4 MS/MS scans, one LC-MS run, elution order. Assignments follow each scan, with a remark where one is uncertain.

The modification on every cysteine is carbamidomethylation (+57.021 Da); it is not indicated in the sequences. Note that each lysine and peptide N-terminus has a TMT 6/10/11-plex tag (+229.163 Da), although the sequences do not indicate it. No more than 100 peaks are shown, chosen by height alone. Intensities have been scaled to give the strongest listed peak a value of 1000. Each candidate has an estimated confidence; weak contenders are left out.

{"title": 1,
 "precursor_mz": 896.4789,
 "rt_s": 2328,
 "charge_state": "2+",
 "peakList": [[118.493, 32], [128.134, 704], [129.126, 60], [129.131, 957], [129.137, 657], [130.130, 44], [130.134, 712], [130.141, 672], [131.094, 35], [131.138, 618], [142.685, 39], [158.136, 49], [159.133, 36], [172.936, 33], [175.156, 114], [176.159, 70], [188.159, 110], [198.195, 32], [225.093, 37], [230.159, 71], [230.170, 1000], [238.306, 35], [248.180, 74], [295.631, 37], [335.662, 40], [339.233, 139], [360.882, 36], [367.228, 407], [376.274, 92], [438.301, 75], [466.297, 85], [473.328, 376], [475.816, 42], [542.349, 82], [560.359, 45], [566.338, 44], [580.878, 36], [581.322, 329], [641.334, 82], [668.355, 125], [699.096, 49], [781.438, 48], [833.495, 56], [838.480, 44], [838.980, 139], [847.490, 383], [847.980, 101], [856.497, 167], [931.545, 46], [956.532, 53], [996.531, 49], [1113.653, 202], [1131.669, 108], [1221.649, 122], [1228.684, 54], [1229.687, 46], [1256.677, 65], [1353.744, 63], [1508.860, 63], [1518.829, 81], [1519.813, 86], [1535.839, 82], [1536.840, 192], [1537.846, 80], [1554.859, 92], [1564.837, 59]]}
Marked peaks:
376.274 y1
473.328 y2
367.228 b1
466.297 b2
581.322 b3
668.355 b4
781.438 b5
996.531 b7
542.349 y3-H3PO4
1113.653 y8-H3PO4
1228.684 y9-H3PO4
1221.649 b9-H3PO4
339.233 a1
438.301 a2
847.490 prec-H3PO4++
230.170 cleaved tag
128.134 reporter
129.126 reporter
129.131 reporter
129.137 reporter
130.130 reporter
130.134 reporter
130.141 reporter
131.138 reporter
1229.687 y9-H3PO4 M+1
Peptide candidates: {"HVDSLSQRS[+79.9663]PK": 0.90, "HVDSLS[+79.9663]QRSPK": 0.10}
Positional isomers that this scan does not fully resolve.
Error: -0.8 ppm; Explained intensity: 74%; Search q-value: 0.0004

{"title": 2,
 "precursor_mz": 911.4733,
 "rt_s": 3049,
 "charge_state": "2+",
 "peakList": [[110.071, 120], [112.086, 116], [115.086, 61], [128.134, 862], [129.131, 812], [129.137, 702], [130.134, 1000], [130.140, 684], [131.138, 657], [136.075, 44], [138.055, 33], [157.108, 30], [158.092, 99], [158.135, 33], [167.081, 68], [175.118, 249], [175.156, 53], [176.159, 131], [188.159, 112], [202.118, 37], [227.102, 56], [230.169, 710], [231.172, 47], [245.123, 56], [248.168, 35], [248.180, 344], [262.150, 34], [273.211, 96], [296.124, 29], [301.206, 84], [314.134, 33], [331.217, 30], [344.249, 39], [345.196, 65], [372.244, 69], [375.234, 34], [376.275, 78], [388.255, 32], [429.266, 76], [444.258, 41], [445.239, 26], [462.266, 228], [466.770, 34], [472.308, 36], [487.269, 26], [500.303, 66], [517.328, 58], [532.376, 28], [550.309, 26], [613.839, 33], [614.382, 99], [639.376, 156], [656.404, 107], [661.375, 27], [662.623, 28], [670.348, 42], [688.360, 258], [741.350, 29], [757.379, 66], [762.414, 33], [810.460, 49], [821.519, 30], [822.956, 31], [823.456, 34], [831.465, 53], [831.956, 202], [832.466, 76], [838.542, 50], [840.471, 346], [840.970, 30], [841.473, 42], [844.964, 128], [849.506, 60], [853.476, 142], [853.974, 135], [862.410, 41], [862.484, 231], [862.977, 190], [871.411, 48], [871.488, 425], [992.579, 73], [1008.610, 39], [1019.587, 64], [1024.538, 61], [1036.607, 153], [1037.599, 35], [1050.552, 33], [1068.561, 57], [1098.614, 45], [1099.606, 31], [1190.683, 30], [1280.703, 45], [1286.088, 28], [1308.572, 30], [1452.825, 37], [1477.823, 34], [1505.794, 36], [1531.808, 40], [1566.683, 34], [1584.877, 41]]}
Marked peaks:
175.118 y1
262.150 y2
375.234 y3
462.266 y4
688.360 y6
301.206 b1
372.244 b2
429.266 b3
500.303 b4
656.404 b5
157.108 y1-H2O
158.092 y1-NH3
245.123 y2-NH3
444.258 y4-H2O
445.239 y4-NH3
670.348 y6-H2O
757.379 y7-H3PO4
1068.561 y10-H3PO4
639.376 b5-NH3
849.506 b7-NH3
1036.607 b9-H3PO4
273.211 a1
344.249 a2
472.308 a4
862.484 prec-H3PO4++
296.124 int(PES-H2O)
314.134 int(PES)
112.086 R-NH3 immonium
230.169 cleaved tag
128.134 reporter
129.131 reporter
129.137 reporter
130.134 reporter
130.140 reporter
131.138 reporter
231.172 cleaved tag M+1
Peptide candidates: {"AAGARPLTS[+79.9663]PESLSR": 0.98}
Error: -1.5 ppm; Explained intensity: 64%

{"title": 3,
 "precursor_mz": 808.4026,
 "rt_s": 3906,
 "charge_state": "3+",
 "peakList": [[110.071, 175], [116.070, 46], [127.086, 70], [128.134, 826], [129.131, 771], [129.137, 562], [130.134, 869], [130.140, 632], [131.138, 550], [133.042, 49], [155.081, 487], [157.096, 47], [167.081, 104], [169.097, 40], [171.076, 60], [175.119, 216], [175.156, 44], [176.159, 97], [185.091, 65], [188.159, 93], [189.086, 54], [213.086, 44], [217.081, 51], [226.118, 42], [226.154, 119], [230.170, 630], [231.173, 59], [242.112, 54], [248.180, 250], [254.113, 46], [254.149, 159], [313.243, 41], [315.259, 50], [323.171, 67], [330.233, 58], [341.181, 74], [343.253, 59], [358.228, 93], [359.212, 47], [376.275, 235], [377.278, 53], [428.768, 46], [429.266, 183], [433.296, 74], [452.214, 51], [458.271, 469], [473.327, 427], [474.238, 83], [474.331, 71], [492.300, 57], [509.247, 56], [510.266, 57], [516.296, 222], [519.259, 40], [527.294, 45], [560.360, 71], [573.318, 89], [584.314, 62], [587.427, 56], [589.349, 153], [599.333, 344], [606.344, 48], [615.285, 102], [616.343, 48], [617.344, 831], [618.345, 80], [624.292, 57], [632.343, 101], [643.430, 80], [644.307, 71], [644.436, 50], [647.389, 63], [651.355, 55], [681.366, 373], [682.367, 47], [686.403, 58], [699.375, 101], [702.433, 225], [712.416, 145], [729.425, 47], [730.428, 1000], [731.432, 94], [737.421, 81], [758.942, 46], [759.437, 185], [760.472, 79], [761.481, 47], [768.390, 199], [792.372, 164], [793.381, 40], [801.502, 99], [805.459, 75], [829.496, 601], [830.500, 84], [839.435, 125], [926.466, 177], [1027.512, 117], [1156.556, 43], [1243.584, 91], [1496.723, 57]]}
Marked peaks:
175.119 y1
458.271 y4
358.228 b2
429.266 b3
516.296 b4
617.344 b5
730.428 b6
829.496 b7
527.294 y5-H3PO4
584.314 y6-H3PO4
681.366 y7-H3PO4
839.435 y9-H3PO4
926.466 y10-H3PO4
1027.512 y11-H3PO4
1156.556 y12-H3PO4
1243.584 y13-H3PO4
1496.723 y16-H3PO4
599.333 b5-H2O
712.416 b6-H2O
330.233 a2
589.349 a5
702.433 a6
801.502 a7
127.086 int(PG-CO)
155.081 int(PG)
157.096 int(GV)
167.081 int(SP-H2O)
171.076 int(ST-H2O)
185.091 int(SP)
189.086 int(ST)
217.081 int(SE)
242.112 int(SPG)
254.149 int(VPG)
341.181 int(PGVS)
230.170 cleaved tag
128.134 reporter
129.131 reporter
129.137 reporter
130.134 reporter
130.140 reporter
131.138 reporter
231.173 cleaved tag M+1
618.345 b5 M+1
682.367 y7-H3PO4 M+1
731.432 b6 M+1
830.500 b7 M+1
Peptide candidates: {"GAASTLVPGVSETSASPGS[+79.9663]PSVR": 0.99}
Error: -3.5 ppm; Explained intensity: 73%

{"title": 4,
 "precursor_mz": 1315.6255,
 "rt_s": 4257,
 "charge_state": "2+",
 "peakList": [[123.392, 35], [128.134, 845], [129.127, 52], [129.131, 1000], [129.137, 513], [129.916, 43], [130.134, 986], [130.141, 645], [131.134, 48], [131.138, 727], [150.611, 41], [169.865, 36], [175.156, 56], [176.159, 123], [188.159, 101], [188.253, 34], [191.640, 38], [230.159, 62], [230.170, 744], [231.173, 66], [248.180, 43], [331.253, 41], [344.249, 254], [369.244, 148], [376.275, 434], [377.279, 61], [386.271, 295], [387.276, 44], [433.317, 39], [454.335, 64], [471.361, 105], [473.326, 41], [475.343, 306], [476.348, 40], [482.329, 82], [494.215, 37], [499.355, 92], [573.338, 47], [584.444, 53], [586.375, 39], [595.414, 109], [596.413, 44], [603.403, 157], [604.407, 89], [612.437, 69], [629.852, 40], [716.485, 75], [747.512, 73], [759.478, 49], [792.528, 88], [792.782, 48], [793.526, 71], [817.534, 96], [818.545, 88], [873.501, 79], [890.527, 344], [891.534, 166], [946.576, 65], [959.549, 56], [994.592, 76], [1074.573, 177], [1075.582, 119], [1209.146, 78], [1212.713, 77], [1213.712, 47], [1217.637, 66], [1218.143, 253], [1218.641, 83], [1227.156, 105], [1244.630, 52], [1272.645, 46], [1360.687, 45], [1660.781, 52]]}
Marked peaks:
376.275 y1
475.343 y2
603.403 y3
716.485 y4
817.534 y5
946.576 y6
386.271 b1
499.355 b2
612.437 b3
890.527 b5
586.375 y3-NH3
482.329 b2-NH3
595.414 b3-NH3
873.501 b5-NH3
959.549 b6-H3PO4
1074.573 b7-H3PO4
471.361 a2
584.444 a3
230.170 cleaved tag
128.134 reporter
129.127 reporter
129.131 reporter
129.137 reporter
130.134 reporter
130.141 reporter
131.134 reporter
131.138 reporter
231.173 cleaved tag M+1
377.279 y1 M+1
387.276 b1 M+1
476.348 y2 M+1
596.413 b3-NH3 M+1
604.407 y3 M+1
818.545 y5 M+1
891.534 b5 M+1
1075.582 b7-H3PO4 M+1
Peptide candidates: {"RIIYDS[+79.9663]DS[+79.9663]ESEETLQVK": 0.50, "RIIYDS[+79.9663]DSES[+79.9663]EETLQVK": 0.35, "RIIYDSDS[+79.9663]ES[+79.9663]EETLQVK": 0.15}
Positional isomers that this scan does not fully resolve.

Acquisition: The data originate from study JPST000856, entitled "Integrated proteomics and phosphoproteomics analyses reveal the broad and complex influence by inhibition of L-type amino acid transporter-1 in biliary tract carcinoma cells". The specimen is from Homo sapiens. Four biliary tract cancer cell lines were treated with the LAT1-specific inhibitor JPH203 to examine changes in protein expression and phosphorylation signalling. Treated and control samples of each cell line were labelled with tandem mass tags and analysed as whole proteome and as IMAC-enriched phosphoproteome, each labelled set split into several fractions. Conditions of this sample: strain: KKU-213; material: biliary tract cancer cells; extract: IMAC phosphopeptide enrichment. The protein sample was treated with trypsin for digestion. Data acquired on Q Exactive.